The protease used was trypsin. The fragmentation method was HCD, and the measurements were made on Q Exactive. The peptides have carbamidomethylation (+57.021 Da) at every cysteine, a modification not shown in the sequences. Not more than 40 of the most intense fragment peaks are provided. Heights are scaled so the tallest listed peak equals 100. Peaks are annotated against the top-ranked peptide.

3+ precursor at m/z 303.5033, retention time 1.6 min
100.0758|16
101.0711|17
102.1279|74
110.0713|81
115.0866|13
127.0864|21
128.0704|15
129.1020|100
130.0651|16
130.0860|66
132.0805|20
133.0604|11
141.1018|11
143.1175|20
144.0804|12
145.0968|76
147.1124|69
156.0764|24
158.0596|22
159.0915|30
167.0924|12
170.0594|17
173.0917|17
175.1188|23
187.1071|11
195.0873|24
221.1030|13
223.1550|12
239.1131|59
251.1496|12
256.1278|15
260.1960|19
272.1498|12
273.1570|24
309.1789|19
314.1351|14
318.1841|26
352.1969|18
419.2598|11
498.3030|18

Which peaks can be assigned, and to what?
{"y1": 147.1124, "y2": 260.1960, "y4": 498.3030, "y5 2+": 318.1841, "b2": 173.0917, "y1-H2O": 129.1020, "y1-NH3": 130.0860, "y5-H2O 2+": 309.1789, "b3-H2O": 256.1278, "a2": 145.0968, "int(THI)": 352.1969, "immonium H": 110.0713}

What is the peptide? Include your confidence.
TATHTHIK
Reliability: confident, 99%

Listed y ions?
y1, y2, y4 and y5.

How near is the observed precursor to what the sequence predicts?
That is an error of +0.6 ppm, since the calculated m/z is 303.5031.